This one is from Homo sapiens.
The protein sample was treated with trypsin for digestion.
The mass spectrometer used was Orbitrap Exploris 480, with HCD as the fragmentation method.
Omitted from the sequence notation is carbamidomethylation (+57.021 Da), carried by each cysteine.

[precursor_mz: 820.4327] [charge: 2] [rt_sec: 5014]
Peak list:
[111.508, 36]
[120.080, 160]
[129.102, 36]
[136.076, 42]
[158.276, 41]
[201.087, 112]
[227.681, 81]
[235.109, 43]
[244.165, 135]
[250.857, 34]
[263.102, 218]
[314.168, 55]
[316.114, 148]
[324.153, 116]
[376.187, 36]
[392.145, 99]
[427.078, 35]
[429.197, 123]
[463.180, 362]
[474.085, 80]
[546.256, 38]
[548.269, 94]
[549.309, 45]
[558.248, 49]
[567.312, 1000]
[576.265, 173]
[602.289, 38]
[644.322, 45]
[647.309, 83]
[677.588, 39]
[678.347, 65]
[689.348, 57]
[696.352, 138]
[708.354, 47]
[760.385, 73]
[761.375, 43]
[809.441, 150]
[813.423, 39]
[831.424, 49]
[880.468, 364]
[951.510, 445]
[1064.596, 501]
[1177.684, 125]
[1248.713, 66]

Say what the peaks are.
  244.165 y2
  567.312 y5
  696.352 y6
  809.441 y7
  880.468 y8
  951.510 y9
  1064.596 y10
  1177.684 y11
  1248.713 y12
  263.102 b2
  392.145 b3
  463.180 b4
  576.265 b5
  689.348 b6
  760.385 b7
  831.424 b8
  129.102 y1-H2O
  549.309 y5-H2O
  678.347 y6-H2O
  558.248 b5-H2O
  813.423 b8-H2O
  235.109 a2
  548.269 a5
  201.087 int(EA)
  314.168 int(EAI)
  316.114 int(DEA)
  324.153 int(EPP)
  429.197 int(DEAI)
  120.080 immonium F

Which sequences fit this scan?
FDEAILAALEPPEPK (very strong)

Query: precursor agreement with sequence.
A theoretical m/z of 820.4325 puts the error at +0.2 ppm.

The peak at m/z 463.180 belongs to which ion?
The peak at m/z 463.180 comes from b4, that is, the first 4 residues (FDEA), charge 1+.

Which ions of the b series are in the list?
b2, b3, b4, b5, b6, b7 and b8.